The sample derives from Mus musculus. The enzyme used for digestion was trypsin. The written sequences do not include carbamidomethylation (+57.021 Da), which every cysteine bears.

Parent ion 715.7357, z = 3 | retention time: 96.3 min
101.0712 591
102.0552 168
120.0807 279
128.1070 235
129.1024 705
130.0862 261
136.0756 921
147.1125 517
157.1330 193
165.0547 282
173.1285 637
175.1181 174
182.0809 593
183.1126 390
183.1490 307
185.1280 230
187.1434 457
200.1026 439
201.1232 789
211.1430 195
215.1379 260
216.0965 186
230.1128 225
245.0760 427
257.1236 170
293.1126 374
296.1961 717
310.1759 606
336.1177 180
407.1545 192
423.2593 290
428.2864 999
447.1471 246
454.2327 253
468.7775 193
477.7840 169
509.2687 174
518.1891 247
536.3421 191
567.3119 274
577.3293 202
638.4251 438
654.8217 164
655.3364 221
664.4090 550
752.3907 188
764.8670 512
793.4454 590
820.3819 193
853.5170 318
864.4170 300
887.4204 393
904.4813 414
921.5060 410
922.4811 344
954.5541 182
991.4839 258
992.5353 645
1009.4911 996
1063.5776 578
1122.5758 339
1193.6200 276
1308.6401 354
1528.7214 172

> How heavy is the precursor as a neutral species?
First m/z − 1.00728, then × 3: 2144.185 Da.

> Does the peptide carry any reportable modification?
None to report.

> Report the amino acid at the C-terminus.
K (lysine).

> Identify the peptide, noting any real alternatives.
KSVLPISQTQAAQEGALLYK
Match probability: 99%
Alternatives: none

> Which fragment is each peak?
101.0712 [imm(Q)], 102.0552 [imm(E)], 129.1024 [y1-H2O], 130.0862 [y1-NH3], 136.0756 [imm(Y)], 147.1125 [y1], 310.1759 [y2], 423.2593 [y3], 428.2864 [b4], 468.7775 [b9-H2O^2+], 477.7840 [b9^2+], 536.3421 [y4], 577.3293 [b11^2+], 638.4251 [b6], 655.3364 [internal PISQTQ], 664.4090 [y6], 793.4454 [y7], 853.5170 [b8], 904.4813 [y8-NH3], 921.5060 [y8], 954.5541 [b9], 992.5353 [y9], 1063.5776 [y10]